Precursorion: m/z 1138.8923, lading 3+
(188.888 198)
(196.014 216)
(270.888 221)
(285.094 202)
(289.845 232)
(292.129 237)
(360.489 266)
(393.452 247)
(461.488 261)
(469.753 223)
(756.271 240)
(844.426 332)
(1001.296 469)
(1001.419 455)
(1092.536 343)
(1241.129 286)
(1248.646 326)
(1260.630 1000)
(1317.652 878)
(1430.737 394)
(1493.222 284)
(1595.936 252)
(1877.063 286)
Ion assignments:
y8+: 844.426
y10+: 1092.536
y21++: 1241.129
y12+: 1260.630
y13+: 1317.652
y14+: 1430.737
y26++: 1493.222
Putative peptide: AIGSTGAFNDWIRDFWFIGPAFTALNEGGQR [uncertain, 60%]

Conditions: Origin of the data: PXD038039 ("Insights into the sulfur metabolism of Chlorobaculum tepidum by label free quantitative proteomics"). Sample species: Chlorobaculum tepidum TLS. Sample conditions: material: whole cell lysate; time: 40 hours post incubation. The peptides come from proteins digested with trypsin. Fragmented using HCD.